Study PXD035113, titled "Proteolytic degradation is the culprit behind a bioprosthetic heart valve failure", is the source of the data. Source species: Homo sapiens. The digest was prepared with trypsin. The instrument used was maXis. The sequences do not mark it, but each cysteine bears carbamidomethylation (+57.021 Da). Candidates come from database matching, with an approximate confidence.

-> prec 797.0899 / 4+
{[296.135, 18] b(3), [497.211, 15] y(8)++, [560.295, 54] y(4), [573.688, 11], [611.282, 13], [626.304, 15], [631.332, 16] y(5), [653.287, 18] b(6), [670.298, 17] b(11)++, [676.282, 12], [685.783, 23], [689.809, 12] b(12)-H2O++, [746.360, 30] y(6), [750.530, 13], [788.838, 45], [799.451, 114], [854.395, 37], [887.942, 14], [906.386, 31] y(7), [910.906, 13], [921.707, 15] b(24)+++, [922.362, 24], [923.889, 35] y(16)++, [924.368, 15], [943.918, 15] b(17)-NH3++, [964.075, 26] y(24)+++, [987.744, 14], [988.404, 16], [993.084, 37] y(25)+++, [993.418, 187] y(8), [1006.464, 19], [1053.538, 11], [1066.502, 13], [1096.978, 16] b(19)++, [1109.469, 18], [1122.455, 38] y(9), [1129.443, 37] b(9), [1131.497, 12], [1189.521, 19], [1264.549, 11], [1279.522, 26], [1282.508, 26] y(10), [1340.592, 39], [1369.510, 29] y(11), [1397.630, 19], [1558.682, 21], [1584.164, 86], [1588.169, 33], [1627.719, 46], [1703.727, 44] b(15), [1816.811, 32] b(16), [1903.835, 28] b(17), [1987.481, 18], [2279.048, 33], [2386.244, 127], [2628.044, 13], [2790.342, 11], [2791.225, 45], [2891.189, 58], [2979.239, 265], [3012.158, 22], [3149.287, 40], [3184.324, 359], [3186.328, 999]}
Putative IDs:
1. AHSVEECRCPIGYSGLSCESCDAHFTR	high
Modified residues: only the fixed ones
Molecular formula: C129H197N41O46S4
Theoretical neutral mass: 3184.3219 Da
Precursor mass error: +2.7 ppm
Share of listed intensity explained: 22%
Bond coverage: 15 of 26
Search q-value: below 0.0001
Protein: Basement membrane-specific heparan sulfate proteoglycan core protein (HSPG2, P98160)
Species: Homo sapiens
Measured neutral mass: 3184.330 Da
Residues the ladder does not order: A1-H2, V4-E6, C7-C9, P10-I11, G12-G15, F25-R27